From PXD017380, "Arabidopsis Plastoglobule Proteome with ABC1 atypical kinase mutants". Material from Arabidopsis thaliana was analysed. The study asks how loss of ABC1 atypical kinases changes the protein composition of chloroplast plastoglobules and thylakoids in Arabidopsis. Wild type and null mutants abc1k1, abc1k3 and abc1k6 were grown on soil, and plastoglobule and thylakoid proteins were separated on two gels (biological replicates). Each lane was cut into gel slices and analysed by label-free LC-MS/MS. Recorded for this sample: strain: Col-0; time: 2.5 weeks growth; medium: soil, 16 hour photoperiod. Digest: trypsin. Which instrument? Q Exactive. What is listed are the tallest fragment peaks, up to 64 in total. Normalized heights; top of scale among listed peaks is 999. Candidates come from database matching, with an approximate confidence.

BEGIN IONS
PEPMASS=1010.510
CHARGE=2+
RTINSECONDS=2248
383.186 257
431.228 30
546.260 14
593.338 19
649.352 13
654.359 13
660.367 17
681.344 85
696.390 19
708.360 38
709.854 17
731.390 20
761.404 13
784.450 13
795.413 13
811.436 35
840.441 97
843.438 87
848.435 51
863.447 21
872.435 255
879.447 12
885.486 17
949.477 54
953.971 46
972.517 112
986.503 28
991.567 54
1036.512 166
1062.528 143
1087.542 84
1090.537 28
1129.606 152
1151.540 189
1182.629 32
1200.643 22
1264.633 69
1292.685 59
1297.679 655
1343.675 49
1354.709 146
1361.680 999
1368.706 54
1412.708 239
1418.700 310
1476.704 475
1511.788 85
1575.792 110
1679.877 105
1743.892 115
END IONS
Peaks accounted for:
431.23,internal-YPAV
681.34,y12++
761.40,y6
840.44,y16-CH4SO++
848.44,y7
863.45,y16-H2O++
872.44,y16++
885.49,y8-CH4SO
949.48,y8
953.97,y17++
972.52,y9-CH4SO
1036.51,y9
1087.54,y10-CH4SO
1151.54,y10
1264.63,y11
1297.68,y12-CH4SO
1343.68,y12-H2O
1361.68,y12
1412.71,y13-CH4SO
1476.70,y13
1511.79,y14-CH4SO
1575.79,y14
1679.88,y16-CH4SO
1743.89,y16
Candidate sequences:
1. IYPAVDPLDSTSTM(ox)LQPR (prob. 0.95)
2. IYPAVDPLDSTSTMLQP(ox)R (prob. 0.05)
Positional isomers that this scan does not fully resolve.
Mods: oxidation on M14; Calculated monoisotopic mass: 2018.9983 Da; Share of listed intensity explained: 72%; Bonds covered: 11 of 17; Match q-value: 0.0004; Protein: ATP synthase subunit beta, chloroplastic (atpB, P19366); Taxon: Arabidopsis thaliana; Precursor neutral mass: 2019.005 Da; Stretches of unproven order: P3-A4, T13-R18